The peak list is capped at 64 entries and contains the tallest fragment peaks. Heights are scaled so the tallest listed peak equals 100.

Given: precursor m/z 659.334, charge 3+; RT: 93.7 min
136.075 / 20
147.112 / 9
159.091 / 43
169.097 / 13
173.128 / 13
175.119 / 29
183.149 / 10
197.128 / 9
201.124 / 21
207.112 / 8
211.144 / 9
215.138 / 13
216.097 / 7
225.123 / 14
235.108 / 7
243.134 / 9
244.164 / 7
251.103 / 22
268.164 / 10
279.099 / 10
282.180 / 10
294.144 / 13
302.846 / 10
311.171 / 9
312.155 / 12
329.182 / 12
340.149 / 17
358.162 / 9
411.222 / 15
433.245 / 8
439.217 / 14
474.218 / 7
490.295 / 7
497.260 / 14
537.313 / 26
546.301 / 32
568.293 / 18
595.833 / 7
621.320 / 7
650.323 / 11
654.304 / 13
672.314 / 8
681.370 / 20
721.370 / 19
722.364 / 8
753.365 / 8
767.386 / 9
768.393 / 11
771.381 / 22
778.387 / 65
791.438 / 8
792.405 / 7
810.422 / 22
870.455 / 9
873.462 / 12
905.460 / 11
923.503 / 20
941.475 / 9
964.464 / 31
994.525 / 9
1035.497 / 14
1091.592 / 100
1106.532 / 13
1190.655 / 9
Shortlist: {"TN[+0.9840]GSSPLLVAAWGAC[+57.0215]TLTR": "50%", "other": "50%"}
Peak annotations: 778.387 [y_7], 159.091 [immonium W], 964.464 [y_8], 175.119 [y_1], 771.381 [b_8], 721.370 [y_6], 1035.497 [y_9], 1106.532 [y_10], 650.323 [y_5], 994.525 [b_11-H2O], 870.455 [b_9], 753.365 [b_8-H2O], 474.218 [y_8-NH3^2], 490.295 [y_4]

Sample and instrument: Sample origin: Mus musculus. The sample: strain: C57BL/6; material: jejunum enterocytes. Cleaved with trypsin. Fragment ions were generated by HCD.